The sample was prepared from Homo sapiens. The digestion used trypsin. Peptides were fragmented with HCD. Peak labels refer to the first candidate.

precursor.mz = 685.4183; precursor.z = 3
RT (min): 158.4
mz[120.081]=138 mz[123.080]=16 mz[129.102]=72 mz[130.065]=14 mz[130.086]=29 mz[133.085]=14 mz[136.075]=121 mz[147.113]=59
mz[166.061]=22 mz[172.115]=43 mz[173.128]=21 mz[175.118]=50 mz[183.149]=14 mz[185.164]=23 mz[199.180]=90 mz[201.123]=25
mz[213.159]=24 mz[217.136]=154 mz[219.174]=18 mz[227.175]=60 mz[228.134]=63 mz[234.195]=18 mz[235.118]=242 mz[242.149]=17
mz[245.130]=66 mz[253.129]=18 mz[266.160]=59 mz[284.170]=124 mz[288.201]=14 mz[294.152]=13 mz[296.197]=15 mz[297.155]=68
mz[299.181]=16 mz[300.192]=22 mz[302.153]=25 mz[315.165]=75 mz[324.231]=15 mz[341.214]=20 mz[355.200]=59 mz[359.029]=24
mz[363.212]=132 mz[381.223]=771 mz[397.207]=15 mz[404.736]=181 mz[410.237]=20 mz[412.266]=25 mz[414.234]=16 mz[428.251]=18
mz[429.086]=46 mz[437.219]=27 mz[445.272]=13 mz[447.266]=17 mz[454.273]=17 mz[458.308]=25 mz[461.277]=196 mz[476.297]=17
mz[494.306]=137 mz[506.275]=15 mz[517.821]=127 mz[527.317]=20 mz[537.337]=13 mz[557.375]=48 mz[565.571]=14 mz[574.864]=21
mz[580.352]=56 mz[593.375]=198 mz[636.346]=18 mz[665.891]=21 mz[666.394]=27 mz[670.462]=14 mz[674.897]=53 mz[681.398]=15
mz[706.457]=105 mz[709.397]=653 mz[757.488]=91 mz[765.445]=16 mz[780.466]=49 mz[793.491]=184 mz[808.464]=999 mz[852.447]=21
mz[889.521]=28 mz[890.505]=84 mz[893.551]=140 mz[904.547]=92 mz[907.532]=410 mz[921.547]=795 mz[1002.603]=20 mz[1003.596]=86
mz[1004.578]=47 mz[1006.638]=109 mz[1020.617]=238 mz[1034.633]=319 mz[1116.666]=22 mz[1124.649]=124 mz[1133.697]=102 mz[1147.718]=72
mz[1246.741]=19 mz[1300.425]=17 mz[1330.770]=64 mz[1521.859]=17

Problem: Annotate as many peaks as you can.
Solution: 147.113 = y1 +K; 284.170 = y2 +H; 381.223 = y3 +P; 494.306 = y4 +L; 593.375 = y5 +V; 706.457 = y6 +I; 793.491 = y7 +S; 907.532 = y8 +N; 454.273 = y8 2+; 1020.617 = y9 +L; 1133.697 = y10 +I; 299.181 = b2 +(carb)-VR; 412.266 = b3 +I; 580.352 = b5 +PA; 709.397 = b6 +E; 355.200 = b6 2+; 808.464 = b7 +V; 404.736 = b7 2+; 921.547 = b8 +L; 461.277 = b8 2+; 1034.633 = b9 +I; 517.821 = b9 2+; 1147.718 = b10 +L; 674.897 = b12 2+ +NS; 129.102 = y1-H2O; 130.086 = y1-NH3; 266.160 = y2-H2O; 363.212 = y3-H2O; 476.297 = y4-H2O; 889.521 = y8-H2O; 890.505 = y8-NH3; 1002.603 = y9-H2O; 1003.596 = y9-NH3; 1116.666 = y10-NH3; 1330.770 = b12-H2O; 665.891 = b12-H2O 2+; 681.398 = a6; 780.466 = a7; 893.551 = a8; 1006.638 = a9; 173.128 = int. SI-CO; 185.164 = int. VL-CO; 199.180 = int. LI-CO; 201.123 = int. SI; 213.159 = int. VL; 227.175 = int. LI; 228.134 = int. LN; 235.118 = int. PH; 297.155 = int. LNS-H2O; 300.192 = int. SIV; 315.165 = int. LNS; 397.207 = int. PAEV; 414.234 = int. NSIV; 428.251 = int. ILNS; 666.394 = b12-H2O 2+ 13C

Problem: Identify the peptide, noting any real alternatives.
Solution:
  (carb)-VRIPAEVLILNSIVLPHK (secure)

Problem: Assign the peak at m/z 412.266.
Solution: The signal at m/z 412.266 is annotated b3: the first 3 residues (VRI), charge 1+.